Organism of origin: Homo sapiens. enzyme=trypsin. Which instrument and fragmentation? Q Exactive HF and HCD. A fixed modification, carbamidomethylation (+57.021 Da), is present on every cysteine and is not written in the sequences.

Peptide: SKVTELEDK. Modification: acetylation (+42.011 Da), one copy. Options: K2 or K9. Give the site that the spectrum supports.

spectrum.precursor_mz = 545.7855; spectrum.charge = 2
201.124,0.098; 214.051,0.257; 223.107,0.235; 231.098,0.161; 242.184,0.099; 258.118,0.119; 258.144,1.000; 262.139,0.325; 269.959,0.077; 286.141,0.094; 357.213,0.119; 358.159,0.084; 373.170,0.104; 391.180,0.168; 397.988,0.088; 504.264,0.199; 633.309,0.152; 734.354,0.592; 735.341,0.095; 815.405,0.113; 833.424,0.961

Looking at b(2) at 258.144, y(6) at 734.354 and y(7) at 833.424, the match is with K2, not with K9. The modification lies on K2, hence SK(ac)VTELEDK.

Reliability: 0.99
Peak labels:
201.124 int VT
231.098 int TE
258.144 b(2)
262.139 y(2)
357.213 b(3)
358.159 int LED
373.170 y(3)-H2O
391.180 y(3)
504.264 y(4)
633.309 y(5)
734.354 y(6)
815.405 y(7)-H2O
833.424 y(7)